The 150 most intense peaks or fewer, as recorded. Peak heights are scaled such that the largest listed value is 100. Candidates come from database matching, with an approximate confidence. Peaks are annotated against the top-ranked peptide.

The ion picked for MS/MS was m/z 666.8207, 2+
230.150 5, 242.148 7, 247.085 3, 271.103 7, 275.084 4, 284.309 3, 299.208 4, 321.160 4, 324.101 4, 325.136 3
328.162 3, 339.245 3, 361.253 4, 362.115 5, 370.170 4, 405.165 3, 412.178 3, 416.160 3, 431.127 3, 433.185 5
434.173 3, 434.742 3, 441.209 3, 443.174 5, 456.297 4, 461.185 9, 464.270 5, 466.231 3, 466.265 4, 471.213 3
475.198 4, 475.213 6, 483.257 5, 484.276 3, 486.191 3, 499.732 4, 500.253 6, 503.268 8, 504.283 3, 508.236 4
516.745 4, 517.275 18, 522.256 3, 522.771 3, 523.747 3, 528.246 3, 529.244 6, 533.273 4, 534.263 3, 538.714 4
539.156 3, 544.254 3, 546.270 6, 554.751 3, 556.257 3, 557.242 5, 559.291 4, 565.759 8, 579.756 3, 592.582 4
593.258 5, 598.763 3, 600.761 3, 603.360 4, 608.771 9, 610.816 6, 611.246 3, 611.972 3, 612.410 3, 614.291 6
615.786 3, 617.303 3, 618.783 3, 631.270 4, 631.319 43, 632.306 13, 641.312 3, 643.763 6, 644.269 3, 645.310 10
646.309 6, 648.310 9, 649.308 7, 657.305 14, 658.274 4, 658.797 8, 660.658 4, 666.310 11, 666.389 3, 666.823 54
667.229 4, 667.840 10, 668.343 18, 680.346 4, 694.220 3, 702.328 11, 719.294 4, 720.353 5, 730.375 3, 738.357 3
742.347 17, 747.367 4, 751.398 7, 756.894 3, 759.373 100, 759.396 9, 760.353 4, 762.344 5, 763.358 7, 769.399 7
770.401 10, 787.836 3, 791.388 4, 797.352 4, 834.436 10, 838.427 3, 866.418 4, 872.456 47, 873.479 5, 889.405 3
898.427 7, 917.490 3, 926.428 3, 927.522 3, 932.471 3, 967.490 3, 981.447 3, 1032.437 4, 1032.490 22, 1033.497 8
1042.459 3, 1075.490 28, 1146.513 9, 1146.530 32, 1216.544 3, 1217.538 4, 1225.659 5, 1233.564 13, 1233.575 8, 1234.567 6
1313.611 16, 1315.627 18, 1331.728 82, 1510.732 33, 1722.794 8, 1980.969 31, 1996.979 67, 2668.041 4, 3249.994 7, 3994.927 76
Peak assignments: 517.275 [y4] | 631.319 [y5] | 759.373 [y6] | 872.456 [y7] | 1032.490 [y8] | 516.745 [y8^2] | 1146.530 [y9] | 1233.564 [y10] | 461.185 [b4] | 702.328 [b6] | 500.253 [y4-NH3] | 614.291 [y5-NH3] | 742.347 [y6-NH3] | 508.236 [y8-NH3^2] | 1216.544 [y10-NH3] | 608.771 [y10-NH3^2] | 443.174 [b4-H2O] | 556.257 [b5-H2O] | 557.242 [b5-NH3] | 433.185 [a4] | 666.823 [precursor^2] | 362.115 [int. SNC[+57.0215]] | 475.198 [int. SNC[+57.0215]L] | 1033.497 [y8 iso1] | 1217.538 [y10-NH3 iso1] | 1234.567 [y10 iso1]
Possible identities:
1. VSNC[+57.0215]LQNDNIR | 99%
Modifications: carbamidomethylation on C4
Share of listed intensity explained: 33%
Cleavages seen: 7 of 10
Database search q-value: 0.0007
Neutral mass: 1331.627 Da
Stretches of unproven order: D8-R11

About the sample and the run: Source species: Adineta vaga. The sample was digested using trypsin. Measured on timsTOF Pro.